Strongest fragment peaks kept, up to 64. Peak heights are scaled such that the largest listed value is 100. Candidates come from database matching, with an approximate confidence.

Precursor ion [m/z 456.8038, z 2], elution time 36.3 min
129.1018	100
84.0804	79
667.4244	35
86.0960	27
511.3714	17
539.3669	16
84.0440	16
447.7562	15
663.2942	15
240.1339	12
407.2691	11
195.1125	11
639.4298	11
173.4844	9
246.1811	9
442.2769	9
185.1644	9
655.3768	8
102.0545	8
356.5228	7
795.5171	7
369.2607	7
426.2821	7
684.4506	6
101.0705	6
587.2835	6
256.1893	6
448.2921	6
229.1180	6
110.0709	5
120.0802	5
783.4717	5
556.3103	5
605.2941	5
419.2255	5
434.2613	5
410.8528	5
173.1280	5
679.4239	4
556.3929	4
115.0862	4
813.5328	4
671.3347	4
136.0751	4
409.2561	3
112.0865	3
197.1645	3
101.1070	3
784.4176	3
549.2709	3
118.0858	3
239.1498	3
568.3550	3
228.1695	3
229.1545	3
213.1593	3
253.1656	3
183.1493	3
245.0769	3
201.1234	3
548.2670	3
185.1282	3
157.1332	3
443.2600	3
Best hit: VLRGIQKV
Chance of being right: 99%
Monoisotopic mass: 911.5916 Da
Explained intensity: 48%
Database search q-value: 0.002
Protein: DNA-directed RNA polymerase III subunit RPC5 (POLR3E, Q9NVU0)
Protein positions: 310-317
Residues whose order the peaks leave open: none
Explained peaks: 84.0440 -> immonium Q-NH3, 84.0804 -> immonium K-NH3, 86.0960 -> immonium L/I, 101.0705 -> immonium Q, 101.1070 -> immonium K, 112.0865 -> immonium R-NH3, 118.0858 -> y1, 185.1644 -> a2, 213.1593 -> b2, 228.1695 -> y2-H2O, 229.1545 -> y2-NH3, 246.1811 -> y2, 369.2607 -> b3, 407.2691 -> y7(2+), 409.2561 -> b4-NH3, 426.2821 -> b4, 448.2921 -> parent-NH3(2+), 511.3714 -> a5, 539.3669 -> b5, 639.4298 -> a6, 667.4244 -> b6, 795.5171 -> b7, 813.5328 -> y7

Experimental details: The sample derives from Homo sapiens. Recorded for this sample: run type: fraction series; strain: SK-N-MC expressing HLA-A*02:01; material: cells; health: Ewing sarcoma; treatment: interferon gamma; dose: 100 IU/mL; time: 24 h; extract: HLA class I peptides (bb7.2 immunoprecipitation); fraction: 5. These are peptides measured without any protease digest. Spectra were recorded on Orbitrap Fusion using HCD fragmentation.